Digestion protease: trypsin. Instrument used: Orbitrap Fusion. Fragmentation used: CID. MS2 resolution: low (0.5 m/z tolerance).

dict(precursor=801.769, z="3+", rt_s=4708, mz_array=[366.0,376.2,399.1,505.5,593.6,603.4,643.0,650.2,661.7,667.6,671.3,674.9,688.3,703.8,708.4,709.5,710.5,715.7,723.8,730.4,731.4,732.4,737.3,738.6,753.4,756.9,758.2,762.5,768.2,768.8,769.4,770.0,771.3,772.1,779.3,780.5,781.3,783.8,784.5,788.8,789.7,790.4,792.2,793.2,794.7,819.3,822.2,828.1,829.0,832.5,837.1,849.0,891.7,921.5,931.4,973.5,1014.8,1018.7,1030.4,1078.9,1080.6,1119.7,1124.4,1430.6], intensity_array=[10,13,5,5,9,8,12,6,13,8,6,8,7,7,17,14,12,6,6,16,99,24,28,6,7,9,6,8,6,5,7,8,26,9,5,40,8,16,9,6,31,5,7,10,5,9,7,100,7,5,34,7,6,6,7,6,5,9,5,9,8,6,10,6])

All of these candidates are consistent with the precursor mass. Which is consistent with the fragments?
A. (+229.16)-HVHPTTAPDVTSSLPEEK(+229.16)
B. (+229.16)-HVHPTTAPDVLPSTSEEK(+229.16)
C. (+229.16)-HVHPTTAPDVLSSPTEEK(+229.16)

Answer A: (+229.16)-HVHPTTAPDVTSSLPEEK(+229.16). Ion types: b and y; matched: 18 for A, 13 for B and 13 for C.

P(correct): 99%
Peak identities:
mz,ion
376.2,y_1
505.5,y_2
593.6,b_9++
603.4,b_3
643.0,b_10++
667.6,y_10++
731.4,y_4
732.4,y_4 iso1
737.3,b_12++
780.5,b_13++
828.1,b_14-H2O++
837.1,b_14++
931.4,y_6
973.5,b_7
1014.8,b_17++
1018.7,y_7
1119.7,y_8
1430.6,y_11